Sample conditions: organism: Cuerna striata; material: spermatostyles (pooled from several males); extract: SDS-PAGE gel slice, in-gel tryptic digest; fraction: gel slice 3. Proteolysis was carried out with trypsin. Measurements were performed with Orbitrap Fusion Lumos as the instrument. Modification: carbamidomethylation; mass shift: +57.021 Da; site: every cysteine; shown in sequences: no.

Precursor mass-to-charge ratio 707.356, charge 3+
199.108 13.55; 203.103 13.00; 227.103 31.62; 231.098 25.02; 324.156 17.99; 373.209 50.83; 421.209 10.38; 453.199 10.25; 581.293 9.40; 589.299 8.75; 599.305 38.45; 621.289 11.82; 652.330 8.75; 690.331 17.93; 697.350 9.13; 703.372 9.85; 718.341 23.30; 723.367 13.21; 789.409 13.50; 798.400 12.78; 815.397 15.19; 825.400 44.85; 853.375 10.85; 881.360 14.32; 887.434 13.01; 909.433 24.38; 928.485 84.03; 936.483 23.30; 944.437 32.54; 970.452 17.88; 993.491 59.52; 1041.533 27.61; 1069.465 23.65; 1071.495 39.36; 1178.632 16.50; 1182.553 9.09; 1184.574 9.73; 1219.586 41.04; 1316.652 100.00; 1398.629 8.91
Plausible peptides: {"YGKPLETFITGDTSGDYKK": "very likely"}
Monoisotopic mass: 2119.0474 Da
Explained intensity: 13%
Cleavages seen: 6 of 18
Measured neutral mass: 2119.046 Da
Matched peaks: 697.350: y6, 789.409: b7, 798.400: y7, 936.483: b8, 970.452: y9, 1071.495: y10, 1184.574: y11
Further peaks fit a co-eluting peptide: GCGPEKDHLYLQLHHLPQEQLASR (4+, m/z 707.36): 703.372: y6, 881.360: b8, 928.485: y8, 1178.632: y10